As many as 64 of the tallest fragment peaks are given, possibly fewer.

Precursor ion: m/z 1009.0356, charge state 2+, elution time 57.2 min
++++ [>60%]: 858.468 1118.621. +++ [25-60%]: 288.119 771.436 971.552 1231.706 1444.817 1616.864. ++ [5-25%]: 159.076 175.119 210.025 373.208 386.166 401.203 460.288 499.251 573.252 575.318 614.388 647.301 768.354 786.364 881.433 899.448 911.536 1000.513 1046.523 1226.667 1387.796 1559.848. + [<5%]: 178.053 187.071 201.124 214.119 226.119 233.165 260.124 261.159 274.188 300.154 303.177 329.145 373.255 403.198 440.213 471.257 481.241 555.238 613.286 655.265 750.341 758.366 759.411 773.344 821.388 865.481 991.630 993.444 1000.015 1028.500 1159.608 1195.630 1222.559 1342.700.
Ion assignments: y_1 175.119, y_2 274.188, y_3 373.255, y_4 460.288, y_5 575.318, y_7 771.436, y_8 858.468, y_9 971.552, y_10 1118.621, y_11 1231.706, y_12 1387.796, y_13 1444.817, y_14 1559.848, y_15 1616.864, y_16 2+ 865.481, b_2 159.076, b_3 288.119, b_4 401.203, b_6 573.252, b_8 786.364, b_9 899.448, b_10 1046.523, b_11 1159.608, b_5-H2O 440.213, b_6-H2O 555.238, b_8-H2O 768.354, b_9-H2O 881.433, b_10-H2O 1028.500, a_3 260.124, a_4 373.208, a_8 758.366, parent-NH3 2+ 1000.513, int GE 187.071, int IS 201.124, int GK[Formyl] 214.119, int IF-CO 233.165, int IF 261.159, int GEI 300.154, int DGK[Formyl] 329.145, int GDGK[Formyl] 386.166
Possible peptides:
1) TGEIGDGK[Formyl]IFISPVDSVVR (highly likely, 90%)
Mods: formylation on K8
Elemental formula: C89H145N23O30
Bond coverage: 16 of 18
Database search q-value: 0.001
Protein: Nitrogen regulatory protein P-II (glnB, Q55247)
Location: 83-101
Organism: Synechocystis sp.
Observed mass: 2016.057 Da
Order not shown by the fragments: T1-G2, P13-V14

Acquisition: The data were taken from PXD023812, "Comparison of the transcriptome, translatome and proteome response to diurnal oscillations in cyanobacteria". The sample material stems from Synechocystis sp. PCC 6803 substr. GT-I. The sample: strain: PCC 6803 substrain GT-I; material: cells; medium: BG-11; setting: turbidostat photobioreactor, artificial day-night light regime, 7% CO2. The protein sample was treated with trypsin for digestion. Fragmentation was carried out by HCD, with Q Exactive HF as the instrument.